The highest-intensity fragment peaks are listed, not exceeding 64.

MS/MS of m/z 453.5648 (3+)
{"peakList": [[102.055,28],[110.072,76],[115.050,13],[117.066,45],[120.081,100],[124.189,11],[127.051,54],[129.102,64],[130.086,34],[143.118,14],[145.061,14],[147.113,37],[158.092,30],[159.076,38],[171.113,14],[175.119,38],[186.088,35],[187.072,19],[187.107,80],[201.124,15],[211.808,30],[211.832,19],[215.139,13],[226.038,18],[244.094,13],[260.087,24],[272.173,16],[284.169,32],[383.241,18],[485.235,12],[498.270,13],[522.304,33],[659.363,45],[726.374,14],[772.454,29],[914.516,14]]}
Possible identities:
- GSDANAALHYLAR | very high, 99%
Mods: none | Elemental formula: C58H91N19O19 | Theoretical neutral mass: 1357.6739 Da | Precursor mass error: -0.9 ppm | Explained intensity: 36% | Taxon: Bacillus subtilis | Observed mass: 1357.673 Da | Residues whose order the peaks leave open: G1-S2, A4-N5, Y10-A12
Marked peaks:
immonium H: 110.072
b2-H2O: 127.051
y5: 659.363
a2: 117.066
y1: 175.119
y4: 522.304
y1-NH3: 158.092
y6: 772.454
b3: 260.087
y8: 914.516
b2: 145.061

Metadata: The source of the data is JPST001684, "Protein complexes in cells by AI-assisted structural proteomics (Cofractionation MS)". The material is from Bacillus subtilis subsp. subtilis str. 168. B. subtilis 168 cells crosslinked in cell with DSSO or untreated, lysed, native size-exclusion co-fractionation, trypsin digestion, C18 cleanup; label-free LC-MS/MS on Q Exactive HF with Ultimate 3000, 90 min gradient; MaxQuant peak lists. Sample details: strain: 168. Enzymatic digestion was performed using trypsin.